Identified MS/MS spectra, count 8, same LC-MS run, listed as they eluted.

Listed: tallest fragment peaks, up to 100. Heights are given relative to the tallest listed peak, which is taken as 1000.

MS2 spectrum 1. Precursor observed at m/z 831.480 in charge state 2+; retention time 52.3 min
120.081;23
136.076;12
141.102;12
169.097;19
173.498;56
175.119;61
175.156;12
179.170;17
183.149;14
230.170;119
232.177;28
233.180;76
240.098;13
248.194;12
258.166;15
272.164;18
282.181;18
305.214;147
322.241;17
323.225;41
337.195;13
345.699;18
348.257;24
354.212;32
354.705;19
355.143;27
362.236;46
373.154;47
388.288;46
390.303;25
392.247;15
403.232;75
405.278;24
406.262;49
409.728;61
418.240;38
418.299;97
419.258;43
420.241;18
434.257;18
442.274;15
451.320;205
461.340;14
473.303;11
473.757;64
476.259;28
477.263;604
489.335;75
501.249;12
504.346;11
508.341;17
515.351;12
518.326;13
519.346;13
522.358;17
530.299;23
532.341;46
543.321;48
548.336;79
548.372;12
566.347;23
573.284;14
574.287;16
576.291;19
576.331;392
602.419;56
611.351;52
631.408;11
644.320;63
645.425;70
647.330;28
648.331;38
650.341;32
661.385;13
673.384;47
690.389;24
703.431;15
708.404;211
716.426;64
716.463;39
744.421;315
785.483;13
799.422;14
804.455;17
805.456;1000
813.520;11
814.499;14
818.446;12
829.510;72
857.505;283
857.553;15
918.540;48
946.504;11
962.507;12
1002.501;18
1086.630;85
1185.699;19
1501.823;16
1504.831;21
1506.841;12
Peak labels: 451.320 y(1) | 611.351 y(2) | 708.404 y(3) | 805.456 y(4) | 918.540 y(5) | 1086.630 y(7) | 1185.699 y(8) | 362.236 b(1) | 477.263 b(2) | 576.331 b(3) | 673.384 b(4) | 744.421 b(5) | 857.505 b(6) | 690.389 y(3)-H2O | 548.336 a(3) | 716.426 a(5) | 829.510 a(6) | 141.102 internal PA-CO | 169.097 internal PA | 282.181 internal PAL | 355.143 internal PPC(+57.02) | 305.214 whole tag
ID: (+304.21)-GDVPALPPC(+57.02)K(+304.21)
Reliability: 99%
Also possible: -

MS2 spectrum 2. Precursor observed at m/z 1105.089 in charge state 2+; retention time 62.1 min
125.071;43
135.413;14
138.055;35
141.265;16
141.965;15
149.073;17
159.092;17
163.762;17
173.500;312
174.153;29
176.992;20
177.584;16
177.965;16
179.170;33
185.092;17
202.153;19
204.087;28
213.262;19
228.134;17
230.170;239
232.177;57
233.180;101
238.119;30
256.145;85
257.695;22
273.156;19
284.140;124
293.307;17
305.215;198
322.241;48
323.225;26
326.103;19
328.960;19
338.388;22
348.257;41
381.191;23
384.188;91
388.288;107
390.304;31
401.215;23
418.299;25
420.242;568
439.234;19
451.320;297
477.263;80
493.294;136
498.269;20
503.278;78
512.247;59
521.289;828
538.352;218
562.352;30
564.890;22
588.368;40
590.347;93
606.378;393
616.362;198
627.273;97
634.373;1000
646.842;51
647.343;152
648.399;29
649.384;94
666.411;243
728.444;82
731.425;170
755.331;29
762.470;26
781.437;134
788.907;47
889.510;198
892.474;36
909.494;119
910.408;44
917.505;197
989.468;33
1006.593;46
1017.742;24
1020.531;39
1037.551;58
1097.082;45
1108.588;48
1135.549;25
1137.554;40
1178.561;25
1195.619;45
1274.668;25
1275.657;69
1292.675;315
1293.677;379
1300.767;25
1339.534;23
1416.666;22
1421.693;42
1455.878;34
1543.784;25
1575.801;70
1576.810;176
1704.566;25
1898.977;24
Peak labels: 451.320 y(1) | 538.352 y(2) | 666.411 y(3) | 781.437 y(4) | 909.494 y(5) | 1037.551 y(6) | 1108.588 y(7) | 1195.619 y(8) | 1292.675 y(9) | 646.842 y(9) 2+ | 1575.801 y(11) | 420.242 b(1) | 521.289 b(2) | 634.373 b(3) | 731.425 b(4) | 917.505 b(5) | 1543.784 b(11) | 648.399 y(3)-H2O | 649.384 y(3)-NH3 | 892.474 y(5)-NH3 | 1020.531 y(6)-NH3 | 1274.668 y(9)-H2O | 1275.657 y(9)-NH3 | 503.278 b(2)-H2O | 616.362 b(3)-H2O | 493.294 a(2) | 606.378 a(3) | 889.510 a(5) | 185.092 internal PS | 256.145 internal PW-CO | 284.140 internal PW | 381.191 internal PWP | 384.188 internal PSAQ | 498.269 internal TLPW | 512.247 internal PSAQQ | 627.273 internal PSAQQD | 159.092 W immonium | 305.215 whole tag | 1293.677 y(9) iso1
ID: (+304.21)-DTLPWPSAQQDQSK(+304.21)
Reliability: 99%
Also possible: -

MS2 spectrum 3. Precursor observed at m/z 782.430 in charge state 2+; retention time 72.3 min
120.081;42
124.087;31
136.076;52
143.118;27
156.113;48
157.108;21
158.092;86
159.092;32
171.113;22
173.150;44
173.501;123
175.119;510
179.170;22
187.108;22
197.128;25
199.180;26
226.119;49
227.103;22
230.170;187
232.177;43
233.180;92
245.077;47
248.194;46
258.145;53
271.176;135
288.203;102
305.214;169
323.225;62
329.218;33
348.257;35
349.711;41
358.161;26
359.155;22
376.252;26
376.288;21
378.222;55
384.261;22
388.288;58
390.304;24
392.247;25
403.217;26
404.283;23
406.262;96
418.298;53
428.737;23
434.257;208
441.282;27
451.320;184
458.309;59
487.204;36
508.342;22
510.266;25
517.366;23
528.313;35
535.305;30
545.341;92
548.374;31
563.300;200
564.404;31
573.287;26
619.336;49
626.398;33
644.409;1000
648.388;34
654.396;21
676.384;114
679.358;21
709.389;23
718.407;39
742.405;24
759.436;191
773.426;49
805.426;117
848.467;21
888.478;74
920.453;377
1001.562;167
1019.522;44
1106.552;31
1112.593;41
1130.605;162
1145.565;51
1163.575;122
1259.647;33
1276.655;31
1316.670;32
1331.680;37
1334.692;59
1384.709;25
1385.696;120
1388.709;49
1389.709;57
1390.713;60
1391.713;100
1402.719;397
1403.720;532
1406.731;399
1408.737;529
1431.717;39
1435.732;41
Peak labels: 175.119 y(1) | 288.203 y(2) | 458.309 y(4) | 545.341 y(5) | 644.409 y(6) | 759.436 y(7) | 888.478 y(8) | 1001.562 y(9) | 1130.605 y(10) | 434.257 b(1) | 563.300 b(2) | 676.384 b(3) | 805.426 b(4) | 920.453 b(5) | 1019.522 b(6) | 1106.552 b(7) | 1163.575 b(8) | 1276.655 b(9) | 157.108 y(1)-H2O | 158.092 y(1)-NH3 | 271.176 y(2)-NH3 | 384.261 y(3)-NH3 | 441.282 y(4)-NH3 | 528.313 y(5)-NH3 | 626.398 y(6)-H2O | 742.405 y(7)-NH3 | 1112.593 y(10)-H2O | 1145.565 b(8)-H2O | 406.262 a(1) | 535.305 a(2) | 648.388 a(3) | 773.426 precursor-H2O 2+ | 143.118 internal GI-CO | 171.113 internal GI | 187.108 internal VS | 245.077 internal ED | 258.145 internal SGI | 358.161 internal IED | 359.155 internal DVSG | 487.204 internal EIED | 305.214 whole tag
ID: (+304.21)-EEIEDVSGILR
Reliability: 99%
Also possible: -

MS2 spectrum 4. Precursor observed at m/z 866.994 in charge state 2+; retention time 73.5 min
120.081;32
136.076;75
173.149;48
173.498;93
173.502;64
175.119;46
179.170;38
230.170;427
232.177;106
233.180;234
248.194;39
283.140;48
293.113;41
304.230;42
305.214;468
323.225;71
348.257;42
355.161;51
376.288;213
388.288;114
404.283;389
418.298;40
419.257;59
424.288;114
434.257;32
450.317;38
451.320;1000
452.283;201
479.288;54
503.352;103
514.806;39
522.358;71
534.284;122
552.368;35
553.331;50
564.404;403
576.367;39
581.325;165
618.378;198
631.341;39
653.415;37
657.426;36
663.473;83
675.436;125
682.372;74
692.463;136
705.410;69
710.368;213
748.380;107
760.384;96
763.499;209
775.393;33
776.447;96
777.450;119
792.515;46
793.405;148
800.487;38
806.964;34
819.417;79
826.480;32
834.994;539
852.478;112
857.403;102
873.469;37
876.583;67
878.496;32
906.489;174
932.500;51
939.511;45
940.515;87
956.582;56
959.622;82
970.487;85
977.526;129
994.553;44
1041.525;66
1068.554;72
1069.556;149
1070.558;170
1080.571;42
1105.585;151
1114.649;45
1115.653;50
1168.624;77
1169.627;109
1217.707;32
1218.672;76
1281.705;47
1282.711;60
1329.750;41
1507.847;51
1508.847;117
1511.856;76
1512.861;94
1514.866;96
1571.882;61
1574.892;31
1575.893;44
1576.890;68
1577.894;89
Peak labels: 451.320 y(1) | 564.404 y(2) | 692.463 y(3) | 763.499 y(4) | 876.583 y(5) | 1281.705 y(8) | 452.283 b(1) | 581.325 b(2) | 710.368 b(3) | 857.403 b(4) | 970.487 b(5) | 1041.525 b(6) | 675.436 y(3)-NH3 | 959.622 y(6)-CH4SO | 1217.707 y(8)-CH4SO | 793.405 b(4)-CH4SO | 906.489 b(5)-CH4SO | 977.526 b(6)-CH4SO | 1105.585 b(7)-CH4SO | 1218.672 b(8)-CH4SO | 424.288 a(1) | 553.331 a(2) | 682.372 a(3) | 834.994 precursor-CH4SO 2+ | 120.081 F immonium | 305.214 whole tag | 1282.711 y(8) iso1
ID: (+304.21)-FEEM(+15.99)IAQIK(+304.21)
Reliability: 99%
Also possible: -

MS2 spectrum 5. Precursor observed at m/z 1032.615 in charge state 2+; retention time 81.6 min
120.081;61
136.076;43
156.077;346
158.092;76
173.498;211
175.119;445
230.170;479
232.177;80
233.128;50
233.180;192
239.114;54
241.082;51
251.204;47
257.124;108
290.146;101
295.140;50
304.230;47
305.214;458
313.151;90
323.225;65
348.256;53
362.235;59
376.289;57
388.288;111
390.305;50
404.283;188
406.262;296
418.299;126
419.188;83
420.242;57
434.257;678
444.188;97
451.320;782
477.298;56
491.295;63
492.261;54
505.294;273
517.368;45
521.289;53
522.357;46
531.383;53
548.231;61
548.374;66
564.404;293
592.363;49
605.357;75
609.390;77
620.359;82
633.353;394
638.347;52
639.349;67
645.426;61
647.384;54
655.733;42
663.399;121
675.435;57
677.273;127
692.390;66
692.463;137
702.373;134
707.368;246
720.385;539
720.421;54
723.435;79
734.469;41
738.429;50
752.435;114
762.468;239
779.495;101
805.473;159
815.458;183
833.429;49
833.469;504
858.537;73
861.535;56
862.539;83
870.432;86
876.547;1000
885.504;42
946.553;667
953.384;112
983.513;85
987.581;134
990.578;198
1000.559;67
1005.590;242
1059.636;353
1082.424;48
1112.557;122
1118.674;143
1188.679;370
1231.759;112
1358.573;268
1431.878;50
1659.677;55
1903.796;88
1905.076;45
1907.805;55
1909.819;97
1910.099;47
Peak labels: 451.320 y(1) | 564.404 y(2) | 692.463 y(3) | 779.495 y(4) | 876.547 y(5) | 1005.590 y(6) | 1118.674 y(7) | 1231.759 y(8) | 1431.878 y(10) | 434.257 b(1) | 505.294 b(2) | 633.353 b(3) | 720.385 b(4) | 833.469 b(5) | 946.553 b(6) | 1059.636 b(7) | 1188.679 b(8) | 675.435 y(3)-NH3 | 762.468 y(4)-NH3 | 858.537 y(5)-H2O | 987.581 y(6)-H2O | 702.373 b(4)-H2O | 815.458 b(5)-H2O | 406.262 a(1) | 477.298 a(2) | 605.357 a(3) | 692.390 a(4) | 805.473 a(5) | 295.140 internal PSQ-H2O | 313.151 internal PSQ | 305.214 whole tag
ID: (+304.21)-EAQSILLEPSQLK(+304.21)
Reliability: 99%
Also possible: -
Likely interfering peptide: (+304.21)-TWDYLEFEEEEDR, charge 2, m/z 1032.97; its peaks: 175.119 y(1) | 290.146 y(2) | 419.188 y(3) | 548.231 y(4) | 677.273 y(5) | 707.368 b(3) | 870.432 b(4) | 953.384 y(7) | 983.513 b(5) | 1082.424 y(8) | 1112.557 b(6) | 1358.573 y(10) | 1659.677 y(12)

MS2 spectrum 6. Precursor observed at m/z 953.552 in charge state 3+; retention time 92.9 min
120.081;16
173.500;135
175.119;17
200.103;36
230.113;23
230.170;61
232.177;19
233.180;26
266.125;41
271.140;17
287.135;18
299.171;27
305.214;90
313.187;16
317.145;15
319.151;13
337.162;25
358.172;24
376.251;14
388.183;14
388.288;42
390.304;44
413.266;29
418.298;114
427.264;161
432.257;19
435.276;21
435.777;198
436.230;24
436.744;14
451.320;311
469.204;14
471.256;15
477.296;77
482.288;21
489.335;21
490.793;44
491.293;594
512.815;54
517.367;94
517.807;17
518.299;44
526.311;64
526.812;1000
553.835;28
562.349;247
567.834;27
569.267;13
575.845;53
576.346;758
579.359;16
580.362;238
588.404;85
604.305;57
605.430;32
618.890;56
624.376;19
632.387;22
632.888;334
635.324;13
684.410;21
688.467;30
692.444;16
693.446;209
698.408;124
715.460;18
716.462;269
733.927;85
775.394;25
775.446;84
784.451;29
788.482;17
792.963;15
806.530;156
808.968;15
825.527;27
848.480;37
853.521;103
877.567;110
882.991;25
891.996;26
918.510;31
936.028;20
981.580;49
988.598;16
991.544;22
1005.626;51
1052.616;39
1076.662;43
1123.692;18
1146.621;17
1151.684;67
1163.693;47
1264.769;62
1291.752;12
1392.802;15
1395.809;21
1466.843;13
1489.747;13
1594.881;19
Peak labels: 451.320 y(1) | 580.362 y(2) | 693.446 y(3) | 806.530 y(4) | 877.567 y(5) | 1005.626 y(6) | 1076.662 y(7) | 1163.693 y(8) | 1291.752 y(9) | 1392.802 y(10) | 1594.881 y(12) | 418.298 b(1) | 517.367 b(2) | 588.404 b(3) | 716.462 b(4) | 853.521 b(5) | 427.264 b(5) 2+ | 981.580 b(6) | 491.293 b(6) 2+ | 1052.616 b(7) | 526.812 b(7) 2+ | 1151.684 b(8) | 576.346 b(8) 2+ | 1264.769 b(9) | 632.888 b(9) 2+ | 1395.809 b(10) | 698.408 b(10) 2+ | 1466.843 b(11) | 733.927 b(11) 2+ | 784.451 b(12) 2+ | 848.480 b(13) 2+ | 891.996 b(14) 2+ | 991.544 b(16) 2+ | 562.349 y(2)-H2O | 988.598 y(6)-NH3 | 482.288 b(6)-H2O 2+ | 517.807 b(7)-H2O 2+ | 518.299 b(7)-NH3 2+ | 567.834 b(8)-NH3 2+ | 624.376 b(9)-NH3 2+ | 775.446 b(12)-H2O 2+ | 882.991 b(14)-H2O 2+ | 918.510 b(15)-H2O 2+ | 390.304 a(1) | 688.467 a(4) | 825.527 a(5) | 1123.692 a(8) | 200.103 internal AQ | 230.113 internal TQ | 266.125 internal QH | 271.140 internal AQA | 287.135 internal QSA | 299.171 internal VAQ | 313.187 internal QAL | 317.145 internal TQS | 337.162 internal AQH | 358.172 internal SAQA | 388.183 internal ATQS | 436.230 internal VAQH | 305.214 whole tag
ID: (+304.21)-IVAQHQAVIMATQSAQALLEK(+304.21)
Reliability: 99%
Also possible: -

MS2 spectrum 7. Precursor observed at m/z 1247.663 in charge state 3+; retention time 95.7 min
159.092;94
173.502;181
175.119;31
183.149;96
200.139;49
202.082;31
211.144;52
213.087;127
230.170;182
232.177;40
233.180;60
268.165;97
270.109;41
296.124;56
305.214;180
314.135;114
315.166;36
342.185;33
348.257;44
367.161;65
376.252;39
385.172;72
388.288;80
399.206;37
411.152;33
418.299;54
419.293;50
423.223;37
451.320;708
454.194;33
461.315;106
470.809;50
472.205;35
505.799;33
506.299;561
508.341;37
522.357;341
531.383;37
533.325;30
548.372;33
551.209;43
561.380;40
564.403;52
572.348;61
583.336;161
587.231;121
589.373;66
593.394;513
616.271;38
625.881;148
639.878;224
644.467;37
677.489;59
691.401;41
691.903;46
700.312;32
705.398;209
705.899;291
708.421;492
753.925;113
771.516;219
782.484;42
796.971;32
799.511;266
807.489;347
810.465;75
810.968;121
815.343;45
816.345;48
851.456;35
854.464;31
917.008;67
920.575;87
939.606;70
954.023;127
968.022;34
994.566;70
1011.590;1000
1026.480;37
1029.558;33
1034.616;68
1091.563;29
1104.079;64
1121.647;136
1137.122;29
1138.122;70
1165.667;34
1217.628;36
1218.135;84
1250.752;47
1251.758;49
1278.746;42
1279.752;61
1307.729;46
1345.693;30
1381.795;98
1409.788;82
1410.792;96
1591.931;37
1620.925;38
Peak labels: 451.320 y(1) | 522.357 y(2) | 593.394 y(3) | 708.421 y(4) | 807.489 y(5) | 920.575 y(6) | 1034.616 y(7) | 1121.647 y(8) | 1307.729 y(9) | 461.315 b(1) | 589.373 b(2) | 799.511 b(4) | 1011.590 b(6) | 506.299 b(6) 2+ | 1165.667 b(8) | 583.336 b(8) 2+ | 1278.746 b(9) | 639.878 b(9) 2+ | 1409.788 b(10) | 705.398 b(10) 2+ | 753.925 b(11) 2+ | 810.465 b(12) 2+ | 1217.628 b(20) 2+ | 691.401 y(4)-NH3 | 572.348 b(2)-NH3 | 782.484 b(4)-NH3 | 994.566 b(6)-NH3 | 561.380 a(2) | 771.516 a(4) | 1250.752 a(9) | 1381.795 a(10) | 183.149 internal PI-CO | 202.082 internal SN | 211.144 internal PI | 213.087 internal PD | 268.165 internal PGL | 270.109 internal DPG | 296.124 internal PDT-H2O | 314.135 internal PDT | 315.166 internal SNL | 342.185 internal LMP | 367.161 internal PDPG | 385.172 internal PDTA | 399.206 internal PGLM | 423.223 internal PIPD | 472.205 internal PDTAS | 587.231 internal PDTASD | 159.092 W immonium | 305.214 whole tag | 705.899 b(10) 2+ iso1 | 810.968 b(12) 2+ iso1 | 1218.135 b(20) 2+ iso1 | 1251.758 a(9) iso1 | 1279.752 b(9) iso1 | 1410.792 b(10) iso1
ID: (+304.21)-RQPIPDPGLMPLPDTASDLDWSNLVDAAK(+304.21)
Reliability: 99%
Also possible: -

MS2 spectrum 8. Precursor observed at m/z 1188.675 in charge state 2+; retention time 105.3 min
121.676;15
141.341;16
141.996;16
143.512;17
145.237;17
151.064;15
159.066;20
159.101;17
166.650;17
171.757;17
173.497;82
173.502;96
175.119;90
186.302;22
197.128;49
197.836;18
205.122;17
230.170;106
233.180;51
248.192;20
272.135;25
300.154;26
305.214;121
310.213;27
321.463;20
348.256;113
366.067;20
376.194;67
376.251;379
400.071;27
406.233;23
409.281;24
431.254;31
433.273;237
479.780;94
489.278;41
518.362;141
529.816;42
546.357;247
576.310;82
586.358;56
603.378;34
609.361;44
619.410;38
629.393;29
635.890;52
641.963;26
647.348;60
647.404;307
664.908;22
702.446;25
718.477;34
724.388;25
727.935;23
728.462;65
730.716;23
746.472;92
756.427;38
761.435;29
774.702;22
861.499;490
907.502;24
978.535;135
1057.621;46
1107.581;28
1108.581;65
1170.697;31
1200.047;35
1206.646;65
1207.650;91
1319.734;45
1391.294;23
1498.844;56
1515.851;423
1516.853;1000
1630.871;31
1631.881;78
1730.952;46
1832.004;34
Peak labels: 175.119 y(1) | 376.194 y(3) | 489.278 y(4) | 576.310 y(5) | 647.348 y(6) | 907.502 y(8) | 978.535 y(9) | 1107.581 y(10) | 1206.646 y(11) | 1319.734 y(12) | 1515.851 y(14) | 1630.871 y(15) | 376.251 b(1) | 433.273 b(2) | 546.357 b(3) | 647.404 b(4) | 746.472 b(5) | 861.499 b(6) | 1057.621 b(8) | 1170.697 b(9) | 272.135 y(2)-NH3 | 629.393 b(4)-H2O | 728.462 b(5)-H2O | 348.256 a(1) | 518.362 a(3) | 619.410 a(4) | 718.477 a(5) | 197.128 internal PV | 300.154 internal VEA | 310.213 internal PVI | 409.281 internal PVIV | 609.361 internal PVIVEA | 305.214 whole tag | 1207.650 y(11) iso1
ID: (+304.21)-AGLTVDPVIVEAFLASLSNR
Reliability: 99%
Also possible: -

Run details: Species of origin: Rattus norvegicus. The sample: material: whole brain. Digestion enzyme: trypsin. Mass spectrometer: Orbitrap Fusion. Fragmentation method: HCD.